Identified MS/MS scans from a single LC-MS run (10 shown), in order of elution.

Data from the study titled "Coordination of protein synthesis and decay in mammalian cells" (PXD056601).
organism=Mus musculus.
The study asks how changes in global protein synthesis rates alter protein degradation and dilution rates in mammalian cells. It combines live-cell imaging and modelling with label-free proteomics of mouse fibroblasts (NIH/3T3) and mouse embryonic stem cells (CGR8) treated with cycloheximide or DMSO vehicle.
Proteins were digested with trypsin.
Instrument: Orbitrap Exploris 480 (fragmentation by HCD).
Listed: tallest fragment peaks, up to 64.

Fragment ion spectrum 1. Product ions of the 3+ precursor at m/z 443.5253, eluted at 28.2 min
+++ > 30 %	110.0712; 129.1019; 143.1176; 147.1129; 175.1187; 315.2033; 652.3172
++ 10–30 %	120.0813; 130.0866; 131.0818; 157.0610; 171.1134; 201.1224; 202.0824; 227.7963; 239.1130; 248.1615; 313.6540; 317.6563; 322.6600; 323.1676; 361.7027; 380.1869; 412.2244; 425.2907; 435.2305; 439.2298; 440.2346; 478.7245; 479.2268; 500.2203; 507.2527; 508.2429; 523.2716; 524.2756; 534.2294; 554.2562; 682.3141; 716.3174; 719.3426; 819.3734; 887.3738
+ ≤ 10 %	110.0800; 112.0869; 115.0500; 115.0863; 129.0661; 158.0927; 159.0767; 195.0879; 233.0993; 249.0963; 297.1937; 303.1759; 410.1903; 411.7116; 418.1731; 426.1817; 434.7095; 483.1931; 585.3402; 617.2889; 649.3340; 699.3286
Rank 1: NEEHHQDTYR, 99%
Backbone bonds with an ion: 6 of 9 | Protein match: TBC1 domain family, member 22B (Tbc1d22b, Q80VE5) | Taxon: Mus musculus | Order taken from the database: N1-E3, T8-Y9
Peak identities:
110.0712 → immonium H
175.1187 → y1
819.3734 → y6
554.2562 → y4
439.2298 → y3
479.2268 → y7^2+i
478.7245 → y7^2
682.3141 → y5
410.1903 → y6^2
158.0927 → y1-17
112.0869 → immonium R-17

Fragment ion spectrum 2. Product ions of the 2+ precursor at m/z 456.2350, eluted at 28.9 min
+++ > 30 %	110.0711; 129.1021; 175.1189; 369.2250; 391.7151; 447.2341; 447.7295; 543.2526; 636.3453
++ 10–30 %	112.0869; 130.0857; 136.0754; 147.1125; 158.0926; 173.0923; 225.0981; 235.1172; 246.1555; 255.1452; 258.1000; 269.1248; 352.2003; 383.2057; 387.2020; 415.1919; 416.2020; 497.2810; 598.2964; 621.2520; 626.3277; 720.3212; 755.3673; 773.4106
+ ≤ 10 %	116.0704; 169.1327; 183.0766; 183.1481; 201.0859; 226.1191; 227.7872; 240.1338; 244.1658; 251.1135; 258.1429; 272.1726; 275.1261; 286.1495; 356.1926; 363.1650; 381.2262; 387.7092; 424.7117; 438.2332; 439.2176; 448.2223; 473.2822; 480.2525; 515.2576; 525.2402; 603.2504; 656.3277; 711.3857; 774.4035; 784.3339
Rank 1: EREQPPR, 85%; else REEQPPR, 5%
Backbone bonds with an ion: 6 of 6 | Order taken from the database: none
Peak identities (best match):
391.7151 → y6^2
447.2341 → p-18^2
175.1189 → y1
543.2526 → b4
447.7295 → p-17^2
369.2250 → y3
626.3277 → y5
352.2003 → y3-17
387.2020 → a3
497.2810 → y4
720.3212 → b6-17
255.1452 → y2-17
112.0869 → immonium R-17
415.1919 → b3
383.2057 → y6-17^2
158.0926 → y1-17
269.1248 → b2-17
515.2576 → a4
226.1191 → int. QP
286.1495 → b2
525.2402 → b4-18
480.2525 → y4-17
272.1726 → y2

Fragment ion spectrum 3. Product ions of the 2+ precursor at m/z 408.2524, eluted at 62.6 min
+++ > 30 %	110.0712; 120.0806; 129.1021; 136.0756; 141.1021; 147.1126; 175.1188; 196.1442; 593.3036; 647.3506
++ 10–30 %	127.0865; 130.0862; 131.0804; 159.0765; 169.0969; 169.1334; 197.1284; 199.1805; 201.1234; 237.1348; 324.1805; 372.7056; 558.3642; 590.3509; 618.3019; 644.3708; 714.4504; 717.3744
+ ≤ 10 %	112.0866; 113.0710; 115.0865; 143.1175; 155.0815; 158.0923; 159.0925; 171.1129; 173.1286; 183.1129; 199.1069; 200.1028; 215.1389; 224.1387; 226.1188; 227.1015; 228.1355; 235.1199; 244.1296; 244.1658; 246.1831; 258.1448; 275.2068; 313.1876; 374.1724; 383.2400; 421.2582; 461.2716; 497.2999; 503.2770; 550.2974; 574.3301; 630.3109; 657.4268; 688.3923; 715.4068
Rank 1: TGVAQLVK, 99%
Backbone bonds with an ion: 6 of 7 | Protein match: eIF-2-alpha kinase GCN2 (Eif2ak4, Q9QZ05) | Taxon: Mus musculus | Order taken from the database: Q5-L6
Peak identities:
129.1021 → y1-18
147.1126 → y1
130.0862 → y1-17
558.3642 → y5
159.0765 → b2
131.0804 → a2
714.4504 → y7
244.1658 → y4^2
246.1831 → y2
258.1448 → b3
657.4268 → y6

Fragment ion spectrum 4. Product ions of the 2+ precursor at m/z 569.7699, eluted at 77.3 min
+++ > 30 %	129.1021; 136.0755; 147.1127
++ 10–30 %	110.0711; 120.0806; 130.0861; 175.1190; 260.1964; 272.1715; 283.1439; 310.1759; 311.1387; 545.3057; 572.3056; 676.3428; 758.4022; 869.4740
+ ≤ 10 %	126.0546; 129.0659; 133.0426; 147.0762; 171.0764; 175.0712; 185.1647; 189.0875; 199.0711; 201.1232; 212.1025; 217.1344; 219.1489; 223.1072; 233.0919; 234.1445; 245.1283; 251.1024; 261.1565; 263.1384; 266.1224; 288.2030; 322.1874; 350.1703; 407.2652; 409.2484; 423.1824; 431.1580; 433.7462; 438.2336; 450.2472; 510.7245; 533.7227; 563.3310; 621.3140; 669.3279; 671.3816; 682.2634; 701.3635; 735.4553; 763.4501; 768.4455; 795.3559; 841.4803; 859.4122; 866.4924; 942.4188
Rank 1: VPFITC[Carbamidomethyl]C[Carbamidomethyl]GGK, 99%
Backbone bonds with an ion: 5 of 9 | Protein match: E3 ubiquitin-protein ligase MIB1 (Mib1, Q80SY4) | Taxon: Mus musculus | Order taken from the database: V1-P2, T5-C7
Peak identities:
147.1127 → y1
129.1021 → y1-18
120.0806 → immonium F
130.0861 → y1-17
795.3559 → y7
261.1565 → y3
682.2634 → y6
942.4188 → y8
133.0426 → immonium C(cam)

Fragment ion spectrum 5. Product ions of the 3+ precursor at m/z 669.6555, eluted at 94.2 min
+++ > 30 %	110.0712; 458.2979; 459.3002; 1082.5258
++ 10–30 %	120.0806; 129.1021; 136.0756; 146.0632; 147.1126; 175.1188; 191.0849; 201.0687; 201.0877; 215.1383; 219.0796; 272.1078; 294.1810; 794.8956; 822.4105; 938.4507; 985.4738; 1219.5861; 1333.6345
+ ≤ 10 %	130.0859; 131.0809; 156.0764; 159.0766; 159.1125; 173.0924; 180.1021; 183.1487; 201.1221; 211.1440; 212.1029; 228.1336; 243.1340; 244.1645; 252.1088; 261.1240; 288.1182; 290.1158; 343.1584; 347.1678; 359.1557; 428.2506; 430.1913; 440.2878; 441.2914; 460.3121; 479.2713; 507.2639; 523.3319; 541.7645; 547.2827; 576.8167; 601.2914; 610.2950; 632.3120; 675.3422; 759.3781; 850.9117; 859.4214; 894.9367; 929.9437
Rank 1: MSAEAALNHPYFQSLGDR, 90%
Backbone bonds with an ion: 14 of 17 | Protein match: Cyclin-dependent kinase 18 (Cdk18, Q04899) | Taxon: Mus musculus | Order taken from the database: A6-L7, S14-L15, G16-D17
Peak identities:
1082.5258 → y9
110.0712 → immonium H
191.0849 → a2
175.1188 → y1
120.0806 → immonium F
136.0756 → immonium Y
794.8956 → y14^2
272.1078 → b3-18
1219.5861 → y10
219.0796 → b2
938.4507 → y17^2
822.4105 → y7
1333.6345 → y11
201.0687 → b2-18
985.4738 → y8
201.0877 → int. AE
547.2827 → y5
610.2950 → y10^2
894.9367 → y16^2
159.0766 → int. SA
601.2914 → y10-18^2
759.3781 → y13^2
288.1182 → int. SAE
541.7645 → y9^2
675.3422 → y6
252.1088 → int. NH
131.0809 → int. SA-28
359.1557 → int. SAEA
173.0924 → int. AE-28
347.1678 → y3
859.4214 → y15^2
850.9117 → y15-17^2
290.1158 → b3
228.1336 → int. LN
343.1584 → int. AEAA
261.1240 → int. PY
929.9437 → y17-17^2
201.1221 → int. SL

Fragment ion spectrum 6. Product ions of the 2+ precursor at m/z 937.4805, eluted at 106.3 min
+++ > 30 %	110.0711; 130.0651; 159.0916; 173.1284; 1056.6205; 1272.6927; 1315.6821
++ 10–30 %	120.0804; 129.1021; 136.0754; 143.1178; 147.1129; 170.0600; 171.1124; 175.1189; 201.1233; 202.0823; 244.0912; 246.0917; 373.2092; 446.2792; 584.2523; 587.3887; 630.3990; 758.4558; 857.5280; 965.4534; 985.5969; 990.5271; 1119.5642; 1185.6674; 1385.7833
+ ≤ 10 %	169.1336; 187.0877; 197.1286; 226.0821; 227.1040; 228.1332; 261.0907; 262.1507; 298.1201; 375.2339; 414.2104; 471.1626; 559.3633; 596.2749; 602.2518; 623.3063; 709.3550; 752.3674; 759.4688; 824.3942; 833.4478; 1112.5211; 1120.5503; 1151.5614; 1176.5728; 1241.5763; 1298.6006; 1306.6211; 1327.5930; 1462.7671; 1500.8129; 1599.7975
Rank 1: ENMNLSEAQVQALALSR, 90%
Backbone bonds with an ion: 14 of 16 | Protein match: Transcriptional regulator ATRX (Atrx, Q61687) | Taxon: Mus musculus | Order taken from the database: E1-N2, M3-N4
Peak identities:
1272.6927 → y12
1056.6205 → y10
758.4558 → y7
1185.6674 → y11
175.1189 → y1
857.5280 → y8
985.5969 → y9
244.0912 → b2
446.2792 → y4
1385.7833 → y13
630.3990 → y6
584.2523 → b5-18
375.2339 → y3
226.0821 → b2-18
262.1507 → y2
471.1626 → b4-18
602.2518 → b5
559.3633 → y5
1298.6006 → b12-17
Another precursor seems to contribute: SIMEEC[Carbamidomethyl]GGVHIHFPVEGSGSDTVVIR [z=3] - b2 201.1233, y5 587.3887, y10 990.5271, y11 1119.5642, y14 1462.7671

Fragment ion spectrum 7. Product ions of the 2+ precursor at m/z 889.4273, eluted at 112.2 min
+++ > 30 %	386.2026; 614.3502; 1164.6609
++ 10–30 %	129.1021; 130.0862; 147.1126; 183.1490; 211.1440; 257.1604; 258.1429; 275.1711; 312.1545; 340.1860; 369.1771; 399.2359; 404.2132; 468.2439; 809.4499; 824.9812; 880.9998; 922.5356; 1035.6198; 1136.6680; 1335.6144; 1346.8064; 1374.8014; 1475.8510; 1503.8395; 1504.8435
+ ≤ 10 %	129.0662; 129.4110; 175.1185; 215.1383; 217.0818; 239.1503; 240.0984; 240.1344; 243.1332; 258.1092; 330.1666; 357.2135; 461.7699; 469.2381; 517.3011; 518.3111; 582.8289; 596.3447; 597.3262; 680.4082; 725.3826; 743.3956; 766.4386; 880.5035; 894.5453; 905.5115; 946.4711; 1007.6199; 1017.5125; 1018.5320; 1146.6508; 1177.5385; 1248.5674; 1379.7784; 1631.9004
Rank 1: DTLISAC[Carbamidomethyl]ASQWEQLR, 90%
Backbone bonds with an ion: 8 of 14 | Protein match: E3 ubiquitin-protein ligase TRIM47 (Trim47, Q8C0E3) | Taxon: Mus musculus | Order taken from the database: D1-T2, S9-L14
Peak identities:
399.2359 → y3-17
1335.6144 → y11
312.1545 → b3-18
1177.5385 → y9
330.1666 → b3
1248.5674 → y10
1017.5125 → y8
946.4711 → y7
217.0818 → b2
175.1185 → y1
Another precursor seems to contribute: EIRPALELLEPIEQK [z=2] - y1 147.1126, b2 243.1332, y2 275.1711, y3 404.2132, y4 517.3011, y5 614.3502, b6 680.4082, y6 743.3956, b7 809.4499, b8 922.5356, b9 1035.6198, b10 1164.6609, b12 1374.8014, y12 1379.7784, b13 1503.8395, b14 1631.9004

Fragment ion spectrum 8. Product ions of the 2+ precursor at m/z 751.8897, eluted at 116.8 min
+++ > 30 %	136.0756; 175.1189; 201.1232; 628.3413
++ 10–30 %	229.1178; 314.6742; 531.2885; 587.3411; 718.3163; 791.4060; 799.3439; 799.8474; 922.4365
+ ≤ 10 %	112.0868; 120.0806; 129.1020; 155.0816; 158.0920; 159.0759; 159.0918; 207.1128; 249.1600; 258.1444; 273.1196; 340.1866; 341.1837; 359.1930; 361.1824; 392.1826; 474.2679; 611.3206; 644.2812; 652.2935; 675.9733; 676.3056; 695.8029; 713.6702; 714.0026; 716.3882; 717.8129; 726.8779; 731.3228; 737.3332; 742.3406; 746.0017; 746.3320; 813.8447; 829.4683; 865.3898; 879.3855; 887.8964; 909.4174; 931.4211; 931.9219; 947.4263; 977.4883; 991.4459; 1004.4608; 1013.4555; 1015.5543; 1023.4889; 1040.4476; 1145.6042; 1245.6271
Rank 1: TGVTEWLEPLETK, 90%
Backbone bonds with an ion: 7 of 12 | Protein match: Protein zwilch homolog (Zwilch, Q8R060) | Taxon: Mus musculus | Order taken from the database: T1-G2, P9-K13
Peak identities:
587.3411 → y5
1015.5543 → y8
159.0918 → immonium W
829.4683 → y7
159.0759 → b2
716.3882 → y6
129.1020 → y1-18
359.1930 → b4
258.1444 → b3
1245.6271 → y10
341.1837 → b4-18

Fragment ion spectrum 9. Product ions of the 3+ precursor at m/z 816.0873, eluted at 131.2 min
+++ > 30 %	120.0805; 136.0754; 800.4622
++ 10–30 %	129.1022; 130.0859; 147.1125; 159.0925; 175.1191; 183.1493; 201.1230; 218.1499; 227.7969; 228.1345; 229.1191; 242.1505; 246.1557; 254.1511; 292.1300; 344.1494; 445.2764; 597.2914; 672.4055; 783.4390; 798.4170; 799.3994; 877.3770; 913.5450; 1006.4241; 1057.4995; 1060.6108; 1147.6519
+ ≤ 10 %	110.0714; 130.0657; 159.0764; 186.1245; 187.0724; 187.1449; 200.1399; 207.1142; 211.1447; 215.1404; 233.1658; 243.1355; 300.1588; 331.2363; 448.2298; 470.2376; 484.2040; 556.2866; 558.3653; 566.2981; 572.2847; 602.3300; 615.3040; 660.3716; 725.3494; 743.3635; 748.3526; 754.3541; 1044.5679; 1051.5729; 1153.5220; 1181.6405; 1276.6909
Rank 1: GTIDDLQQGELESFIQNLNLAK, 99%
Backbone bonds with an ion: 15 of 21 | Protein match: CCAAT/enhancer-binding protein zeta (Cebpz, P53569) | Taxon: Mus musculus | Order taken from the database: G1-T2, I3-L6, Q8-E10
Peak identities:
120.0805 → immonium F
800.4622 → y7
913.5450 → y8
672.4055 → y6
783.4390 → y7-17
147.1125 → y1
1147.6519 → y10
129.1022 → y1-18
242.1505 → int. LQ
445.2764 → y4
228.1345 → int. NL
218.1499 → y2
130.0859 → y1-17
201.1230 → y2-17
1060.6108 → y9
597.2914 → b6-18
229.1191 → int. ID
1057.4995 → b10
254.1511 → b3-18
1276.6909 → y11
558.3653 → y5
159.0764 → b2
243.1355 → int. EL
215.1404 → int. TI
615.3040 → b6
200.1399 → y2-18
1153.5220 → b11-17
187.0724 → int. GE
725.3494 → b7-18
331.2363 → y3
743.3635 → b7
470.2376 → int. QNLN
187.1449 → int. TI-28
484.2040 → b5-18

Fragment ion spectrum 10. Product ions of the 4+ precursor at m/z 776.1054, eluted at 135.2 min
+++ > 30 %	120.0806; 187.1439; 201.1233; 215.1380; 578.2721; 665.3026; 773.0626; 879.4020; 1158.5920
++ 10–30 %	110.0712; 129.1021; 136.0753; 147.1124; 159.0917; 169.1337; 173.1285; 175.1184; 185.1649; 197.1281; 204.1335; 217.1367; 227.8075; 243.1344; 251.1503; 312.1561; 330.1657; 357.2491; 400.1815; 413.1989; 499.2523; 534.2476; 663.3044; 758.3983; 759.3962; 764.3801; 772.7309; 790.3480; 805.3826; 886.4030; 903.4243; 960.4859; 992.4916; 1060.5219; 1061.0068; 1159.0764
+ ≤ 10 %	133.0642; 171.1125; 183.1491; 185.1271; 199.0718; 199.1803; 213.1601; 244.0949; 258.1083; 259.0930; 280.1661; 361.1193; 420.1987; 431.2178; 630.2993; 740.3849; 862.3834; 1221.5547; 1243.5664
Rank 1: LMSANASDLPLSIEC[Carbamidomethyl]FMNDIDVSGTMNR, 90%
Backbone bonds with an ion: 10 of 27 | Protein match: Heat shock 70 kDa protein 4 (Hspa4, Q61316) | Taxon: Mus musculus | Order taken from the database: L1-D8, P10-M17, N18-D19, G24-T25, M26-N27
Peak identities:
120.0806 → immonium F
665.3026 → y6
879.4020 → y8
578.2721 → y5
764.3801 → y7
312.1561 → int. SIE-18
175.1184 → y1
790.3480 → b8
903.4243 → b9
217.1367 → a2
330.1657 → int. SIE
992.4916 → y9
886.4030 → b9-17
361.1193 → int. MND
1221.5547 → y11
420.1987 → y3
862.3834 → y8-17